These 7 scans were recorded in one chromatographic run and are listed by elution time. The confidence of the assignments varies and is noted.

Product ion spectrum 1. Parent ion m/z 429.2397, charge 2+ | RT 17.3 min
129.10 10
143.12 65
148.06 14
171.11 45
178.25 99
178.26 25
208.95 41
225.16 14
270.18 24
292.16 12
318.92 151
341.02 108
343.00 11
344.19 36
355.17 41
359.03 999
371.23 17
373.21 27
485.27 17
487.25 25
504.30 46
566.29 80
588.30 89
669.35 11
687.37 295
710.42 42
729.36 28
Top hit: AVVTNPKE
Reliability: 0.90
Theoretical neutral mass: 856.4654 Da | Explained intensity: 30% | Organism: Homo sapiens
Interpreted peaks:
y6 687.37
y5 588.30
a2 143.12
b2 171.11
b7 710.42
y6++ 344.19
y3 373.21
y4 487.25
b3 270.18
b4 371.23
b5 485.27
y1 148.06
y6-H2O 669.35

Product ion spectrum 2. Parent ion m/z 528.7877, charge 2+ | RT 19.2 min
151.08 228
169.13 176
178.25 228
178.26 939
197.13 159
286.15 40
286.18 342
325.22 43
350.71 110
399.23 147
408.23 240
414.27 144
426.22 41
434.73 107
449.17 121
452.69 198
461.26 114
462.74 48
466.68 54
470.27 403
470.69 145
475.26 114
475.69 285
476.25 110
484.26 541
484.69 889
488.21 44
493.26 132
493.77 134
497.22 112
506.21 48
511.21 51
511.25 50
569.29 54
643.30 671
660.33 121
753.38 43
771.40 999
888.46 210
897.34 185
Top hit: REIEDKPVA
Reliability: 0.95
Theoretical neutral mass: 1055.5611 Da | Explained intensity: 37% | Organism: Homo sapiens
Interpreted peaks:
b6 771.40
b5 643.30
b8++ 484.26
y3 286.18
b3 399.23
y4 414.27
b8-H2O++ 475.26
b7++ 434.73
b4-NH3 511.25
b6-H2O 753.38
KPV internal 325.22
b2 286.15

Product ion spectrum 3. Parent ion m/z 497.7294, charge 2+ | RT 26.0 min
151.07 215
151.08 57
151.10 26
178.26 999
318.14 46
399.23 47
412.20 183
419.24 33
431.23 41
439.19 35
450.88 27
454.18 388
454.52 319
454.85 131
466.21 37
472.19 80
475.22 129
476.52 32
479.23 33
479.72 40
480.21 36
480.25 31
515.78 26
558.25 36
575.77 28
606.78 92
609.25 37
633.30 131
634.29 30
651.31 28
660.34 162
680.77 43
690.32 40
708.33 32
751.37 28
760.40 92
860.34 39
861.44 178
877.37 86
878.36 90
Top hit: VTANTM[+15.9949]ENV
Reliability: 0.80
Close rivals: other (confidence 0.20)
Interpreted peaks:
y8-NH3 878.36
b8 877.37
b8-NH3 860.34
y5 609.25
b6 634.29

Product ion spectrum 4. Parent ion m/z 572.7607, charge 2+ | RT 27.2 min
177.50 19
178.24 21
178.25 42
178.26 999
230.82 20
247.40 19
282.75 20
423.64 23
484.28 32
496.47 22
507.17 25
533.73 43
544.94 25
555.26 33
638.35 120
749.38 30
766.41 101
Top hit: unknown

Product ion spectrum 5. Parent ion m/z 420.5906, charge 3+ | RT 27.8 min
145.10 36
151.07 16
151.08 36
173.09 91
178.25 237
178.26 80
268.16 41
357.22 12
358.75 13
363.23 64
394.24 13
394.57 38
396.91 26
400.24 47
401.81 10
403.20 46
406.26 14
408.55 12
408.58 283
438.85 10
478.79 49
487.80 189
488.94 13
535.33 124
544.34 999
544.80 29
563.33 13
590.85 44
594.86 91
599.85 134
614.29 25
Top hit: ATLEETLVKKK
Reliability: 0.90
Theoretical neutral mass: 1258.7497 Da | Explained intensity: 61% | Organism: Homo sapiens
Interpreted peaks:
y9++ 544.34
y8++ 487.80
y9-H2O++ 535.33
b2 173.09
y10++ 594.86
y9+++ 363.23
y8-H2O++ 478.79
b3-H2O 268.16
a2 145.10
y10+++ 396.91
y6++ 358.75

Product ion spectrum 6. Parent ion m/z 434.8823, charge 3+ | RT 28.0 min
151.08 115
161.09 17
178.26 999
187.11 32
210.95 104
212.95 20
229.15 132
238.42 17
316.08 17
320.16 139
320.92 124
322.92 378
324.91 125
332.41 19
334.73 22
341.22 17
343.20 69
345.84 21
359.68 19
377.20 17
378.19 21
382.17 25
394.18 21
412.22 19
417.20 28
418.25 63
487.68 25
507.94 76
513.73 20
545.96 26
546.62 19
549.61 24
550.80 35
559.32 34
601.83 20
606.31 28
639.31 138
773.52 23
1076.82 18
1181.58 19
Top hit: none found

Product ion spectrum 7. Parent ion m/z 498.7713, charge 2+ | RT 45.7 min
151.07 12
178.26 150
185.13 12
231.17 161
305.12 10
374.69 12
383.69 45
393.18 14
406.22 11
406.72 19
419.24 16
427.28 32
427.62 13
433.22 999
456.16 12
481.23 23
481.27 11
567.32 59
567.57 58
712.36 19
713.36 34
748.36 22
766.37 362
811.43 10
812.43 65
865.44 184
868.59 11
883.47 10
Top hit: HAIEESVVL
Reliability: 0.75
Close rivals: KGTQTYSVL (confidence 0.15); other (confidence 0.10)
The evidence is split between these peptides.
Interpreted peaks, taking the likeliest candidate:
b8++ 433.22
b7 766.37
b8 865.44
y2 231.17
b7++ 383.69
b7-H2O 748.36
b7-H2O++ 374.69
AI internal 185.13

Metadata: Sample source (organism): Homo sapiens. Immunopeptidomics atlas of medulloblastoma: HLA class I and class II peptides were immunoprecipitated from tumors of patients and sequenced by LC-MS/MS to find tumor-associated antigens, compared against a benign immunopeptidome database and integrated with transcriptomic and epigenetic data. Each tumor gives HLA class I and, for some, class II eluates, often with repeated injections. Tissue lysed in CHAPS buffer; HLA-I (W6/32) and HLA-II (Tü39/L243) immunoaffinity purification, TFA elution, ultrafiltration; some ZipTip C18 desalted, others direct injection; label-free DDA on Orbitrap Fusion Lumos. The sample: material: brain tumor tissue; clinical group: medulloblastoma; extract: HLA class I immunoprecipitation (W6/32). Peptides analyzed as is, no protease digest. Fragmentation was carried out by CID, with Orbitrap Fusion Lumos as the instrument.